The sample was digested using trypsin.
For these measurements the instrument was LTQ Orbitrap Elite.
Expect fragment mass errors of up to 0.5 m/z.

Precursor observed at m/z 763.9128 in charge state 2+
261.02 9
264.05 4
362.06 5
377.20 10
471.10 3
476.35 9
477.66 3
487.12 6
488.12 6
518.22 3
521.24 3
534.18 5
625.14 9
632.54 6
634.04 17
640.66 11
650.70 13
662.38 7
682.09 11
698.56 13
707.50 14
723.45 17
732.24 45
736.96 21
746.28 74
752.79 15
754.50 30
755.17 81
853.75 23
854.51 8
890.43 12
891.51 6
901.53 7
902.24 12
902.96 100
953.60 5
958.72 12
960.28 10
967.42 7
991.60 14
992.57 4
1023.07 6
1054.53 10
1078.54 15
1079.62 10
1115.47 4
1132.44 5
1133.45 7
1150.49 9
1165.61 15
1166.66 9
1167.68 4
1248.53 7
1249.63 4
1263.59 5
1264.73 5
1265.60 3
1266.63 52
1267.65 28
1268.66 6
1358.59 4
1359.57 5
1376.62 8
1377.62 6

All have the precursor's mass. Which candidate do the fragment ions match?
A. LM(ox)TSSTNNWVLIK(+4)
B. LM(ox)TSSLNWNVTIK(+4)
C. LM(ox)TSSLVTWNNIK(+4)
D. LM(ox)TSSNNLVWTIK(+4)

(A)

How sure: confident, 99%
Fragment annotation: {"755.17": "prec-H2O 2+", "1266.63": "y11", "1267.65": "y11 13C", "634.04": "y11 2+", "1078.54": "y9", "1165.61": "y10", "707.50": "y12 2+", "991.60": "y8", "890.43": "y7", "377.20": "y3", "1079.62": "y9 13C", "261.02": "b2", "476.35": "y4", "1150.49": "b10", "1166.66": "y10 13C", "1376.62": "b12", "662.38": "y5", "1133.45": "b10-NH3", "1248.53": "y11-H2O", "891.51": "y7 13C", "1377.62": "b12 13C", "362.06": "b3", "1263.59": "b11", "1359.57": "b12-NH3", "1132.44": "b10-H2O", "1264.73": "b11 13C", "992.57": "y8 13C", "264.05": "y2", "1358.59": "b12-H2O", "518.22": "b5-H2O"}